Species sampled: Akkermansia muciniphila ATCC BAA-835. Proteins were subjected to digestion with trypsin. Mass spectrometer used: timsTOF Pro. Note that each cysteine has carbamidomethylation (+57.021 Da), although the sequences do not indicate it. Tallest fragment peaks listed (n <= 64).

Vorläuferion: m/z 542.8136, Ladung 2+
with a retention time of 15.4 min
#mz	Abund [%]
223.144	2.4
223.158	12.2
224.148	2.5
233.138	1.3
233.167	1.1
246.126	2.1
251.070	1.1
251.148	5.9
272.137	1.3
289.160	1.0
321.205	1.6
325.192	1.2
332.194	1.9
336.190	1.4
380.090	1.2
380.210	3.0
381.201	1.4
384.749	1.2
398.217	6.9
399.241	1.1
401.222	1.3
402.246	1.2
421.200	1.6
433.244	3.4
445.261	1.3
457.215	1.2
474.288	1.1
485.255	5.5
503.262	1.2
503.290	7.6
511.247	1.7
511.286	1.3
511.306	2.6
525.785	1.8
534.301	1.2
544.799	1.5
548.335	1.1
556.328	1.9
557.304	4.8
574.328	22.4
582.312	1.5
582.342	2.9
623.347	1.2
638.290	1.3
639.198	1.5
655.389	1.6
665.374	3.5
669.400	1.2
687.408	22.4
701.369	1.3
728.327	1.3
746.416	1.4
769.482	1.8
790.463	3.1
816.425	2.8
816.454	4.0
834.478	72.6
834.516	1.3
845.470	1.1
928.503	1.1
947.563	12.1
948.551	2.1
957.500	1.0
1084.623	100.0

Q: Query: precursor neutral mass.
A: The calculation (m/z − 1.00728) × 2 returns 1083.613 Da.

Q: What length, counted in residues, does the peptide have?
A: The peptide is 9 residues long.

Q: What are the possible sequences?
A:
  HIFLATLNR [0.99]

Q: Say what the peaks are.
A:
- a2, 223.158
- b2-H2O, 233.138
- b2, 251.148
- y2-NH3, 272.137
- y2, 289.160
- FLA internal, 332.194
- b3-H2O, 380.210
- b3, 398.217
- y3, 402.246
- FLAT internal, 433.244
- y8(2+), 474.288
- y4, 503.290
- b4, 511.306
- precursor-NH3(2+), 534.301
- y5-H2O, 556.328
- y5-NH3, 557.304
- y5, 574.328
- b5, 582.342
- b6-H2O, 665.374
- y6-H2O, 669.400
- y6, 687.408
- y7, 834.478
- y8, 947.563
- precursor, 1084.623

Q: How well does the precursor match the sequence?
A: We calculate m/z 542.8167, so the error is -5.8 ppm.